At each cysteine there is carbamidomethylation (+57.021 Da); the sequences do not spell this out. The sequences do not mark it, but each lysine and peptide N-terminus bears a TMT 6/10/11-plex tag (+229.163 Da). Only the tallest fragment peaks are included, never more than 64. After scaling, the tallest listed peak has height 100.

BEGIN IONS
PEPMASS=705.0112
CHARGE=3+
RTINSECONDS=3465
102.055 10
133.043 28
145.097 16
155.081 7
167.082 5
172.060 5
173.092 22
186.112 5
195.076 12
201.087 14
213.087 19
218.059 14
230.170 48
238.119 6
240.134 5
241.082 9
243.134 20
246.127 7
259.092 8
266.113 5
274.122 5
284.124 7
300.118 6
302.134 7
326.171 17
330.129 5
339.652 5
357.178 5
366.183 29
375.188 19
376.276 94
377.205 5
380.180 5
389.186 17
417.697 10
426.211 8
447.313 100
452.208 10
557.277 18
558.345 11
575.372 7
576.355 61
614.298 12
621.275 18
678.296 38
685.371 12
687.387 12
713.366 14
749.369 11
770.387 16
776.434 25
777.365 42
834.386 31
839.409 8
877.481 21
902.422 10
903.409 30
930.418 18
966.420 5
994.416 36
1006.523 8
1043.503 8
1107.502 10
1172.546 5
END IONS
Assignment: M(ox)EDGVGCLETAEEAK - 0.99
Modifications: oxidation on M1; Chemical formula: C81[13C]8H147N19[15N]2O33S2; Precursor mass error: -0.1 ppm; Intensity explained: 77%; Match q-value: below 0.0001; Species: Mus musculus; Observed mass: 2112.012 Da; Stretches of unproven order: E2-D3, A11-E12
Assigned peaks:
  376.276 y1
  447.313 y2
  576.355 y3
  776.434 y5
  877.481 y6
  1006.523 y7
  377.205 b1
  621.275 b3
  678.296 b4
  777.365 b5
  834.386 b6
  994.416 b7
  1107.502 b8
  558.345 y3-18
  687.387 y4-18
  557.277 b3-64
  614.298 b4-64
  713.366 b5-64
  770.387 b6-64
  930.418 b7-64
  1043.503 b8-64
  1172.546 b9-64
  749.369 a5
  966.420 a7
  145.097 internal TA-28
  155.081 internal TA-18
  173.092 internal TA
  201.087 internal AE
  218.059 internal GC
  241.082 internal EE-18
  243.134 internal LE
  246.127 internal CL-28
  259.092 internal EE
  274.122 internal CL
  284.124 internal ETA-18
  302.134 internal ETA
  330.129 internal AEE
  102.055 immonium E
  133.043 immonium C(cam)
  230.170 tag ion

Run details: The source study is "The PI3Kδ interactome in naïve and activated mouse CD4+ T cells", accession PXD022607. The sample material stems from Mus musculus. Experimental condition: material: CD4+ T cell blasts; extract: streptavidin affinity purification; mixed: p110δ-AviTag vs control pull-down, unstimulated vs TCR-stimulated. The peptides come from proteins digested with trypsin. Acquired on Q Exactive Plus with HCD.